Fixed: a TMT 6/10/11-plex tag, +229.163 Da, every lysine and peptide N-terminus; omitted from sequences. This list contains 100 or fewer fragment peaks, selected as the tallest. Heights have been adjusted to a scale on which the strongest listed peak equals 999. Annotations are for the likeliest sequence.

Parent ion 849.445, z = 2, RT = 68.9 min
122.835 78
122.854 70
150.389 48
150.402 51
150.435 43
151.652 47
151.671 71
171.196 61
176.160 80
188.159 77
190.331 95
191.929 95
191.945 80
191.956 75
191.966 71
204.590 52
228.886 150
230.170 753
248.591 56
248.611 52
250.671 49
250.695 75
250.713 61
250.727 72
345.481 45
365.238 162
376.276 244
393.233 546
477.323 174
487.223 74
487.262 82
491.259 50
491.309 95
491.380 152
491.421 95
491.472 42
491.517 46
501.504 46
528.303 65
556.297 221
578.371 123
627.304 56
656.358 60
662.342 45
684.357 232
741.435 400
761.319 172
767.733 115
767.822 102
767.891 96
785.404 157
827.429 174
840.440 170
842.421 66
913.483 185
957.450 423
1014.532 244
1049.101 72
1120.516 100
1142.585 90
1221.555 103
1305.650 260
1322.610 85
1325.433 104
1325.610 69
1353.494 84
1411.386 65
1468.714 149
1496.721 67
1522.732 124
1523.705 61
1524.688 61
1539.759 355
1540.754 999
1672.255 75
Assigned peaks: 376.276 y1, 477.323 y2, 578.371 y3, 741.435 y4, 913.483 y6, 1014.532 y7, 1142.585 y8, 1305.650 y9, 393.233 b1, 556.297 b2, 684.357 b3, 785.404 b4, 842.421 b5, 957.450 b6, 1120.516 b7, 1221.555 b8, 1322.610 b9, 365.238 a1, 528.303 a2, 656.358 a3, 840.440 p-H2O++, 230.170 whole tag
Possible sequences:
1. YYQTGDYTTK, 0.99
Molecular formula: C72[13C]8H118N14[15N]2O24; Monoisotopic mass: 1696.8714 Da; Bonds covered: 9 of 9; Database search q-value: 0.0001; Observed mass: 1696.875 Da

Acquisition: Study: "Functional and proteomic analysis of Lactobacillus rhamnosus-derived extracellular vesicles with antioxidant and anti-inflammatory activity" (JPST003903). This sample is of Lacticaseibacillus rhamnosus origin. Sample details: strain: BS-Pro-8 (KCTC 15876BP); material: bacterial vesicles (extracellular vesicles and cell-derived vesicles, pooled); method: TMT 6-plex, nano-LC C18, Orbitrap Exploris 480; tmt channels: extracellular vesicles and cell-derived vesicles. enzyme=trypsin. These are HCD spectra.